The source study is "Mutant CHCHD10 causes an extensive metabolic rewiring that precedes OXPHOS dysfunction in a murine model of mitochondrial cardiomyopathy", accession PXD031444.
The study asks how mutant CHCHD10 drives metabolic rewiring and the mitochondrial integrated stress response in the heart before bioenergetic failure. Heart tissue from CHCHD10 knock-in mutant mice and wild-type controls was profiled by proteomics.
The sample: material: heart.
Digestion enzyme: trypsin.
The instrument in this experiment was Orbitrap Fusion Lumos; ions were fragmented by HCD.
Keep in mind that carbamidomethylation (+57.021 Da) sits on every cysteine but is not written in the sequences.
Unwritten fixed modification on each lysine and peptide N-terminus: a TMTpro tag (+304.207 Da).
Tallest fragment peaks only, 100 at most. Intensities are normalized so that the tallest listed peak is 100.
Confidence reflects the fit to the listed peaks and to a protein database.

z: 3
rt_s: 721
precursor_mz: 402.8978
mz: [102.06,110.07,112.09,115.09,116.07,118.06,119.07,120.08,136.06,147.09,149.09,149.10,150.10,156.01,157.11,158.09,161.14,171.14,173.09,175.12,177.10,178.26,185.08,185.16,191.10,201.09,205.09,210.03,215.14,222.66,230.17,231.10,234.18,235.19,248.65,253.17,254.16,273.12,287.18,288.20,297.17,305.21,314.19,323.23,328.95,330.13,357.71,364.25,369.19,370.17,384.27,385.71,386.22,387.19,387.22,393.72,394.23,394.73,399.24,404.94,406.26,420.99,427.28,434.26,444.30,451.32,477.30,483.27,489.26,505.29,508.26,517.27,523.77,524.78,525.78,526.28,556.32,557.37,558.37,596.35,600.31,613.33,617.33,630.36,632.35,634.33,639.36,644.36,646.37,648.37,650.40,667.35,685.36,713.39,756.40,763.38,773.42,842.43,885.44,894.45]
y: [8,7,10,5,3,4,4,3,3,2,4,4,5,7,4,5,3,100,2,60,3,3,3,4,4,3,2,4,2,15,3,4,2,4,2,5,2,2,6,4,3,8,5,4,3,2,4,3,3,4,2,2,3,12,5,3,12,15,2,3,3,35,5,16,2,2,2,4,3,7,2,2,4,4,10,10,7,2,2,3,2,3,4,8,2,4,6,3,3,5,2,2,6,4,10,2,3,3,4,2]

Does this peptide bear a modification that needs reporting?
The answer is no.

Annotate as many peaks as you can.
immonium E 102.06
immonium R-NH3 112.09
y_1-H2O 157.11
y_1-NH3 158.09
y_1 175.12
y_3(2+) 222.66
y_4(2+) 287.18
cleaved tag 305.21
y_2-NH3 314.19
internal-AEE 330.13
y_6(2+) 387.22
internal-EIR 399.24
a_1 406.26
y_3-NH3 427.28
b_1 434.26
y_3 444.30
a_2 477.30
b_2 505.29
y_4-NH3 556.32
b_3 634.33
y_5-NH3 685.36
y_6-NH3 756.40
b_4 763.38
y_6 773.42

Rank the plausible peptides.
EAEEIRR
Confidence in the match: high

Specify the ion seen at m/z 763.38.
Assignment for m/z 763.38: b_4, i.e. the first 4 residues (EAEE), charge 1+.

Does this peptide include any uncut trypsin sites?
Missed cleavage count: 1; located after R6.

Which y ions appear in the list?
y1, y3, y4 and y6.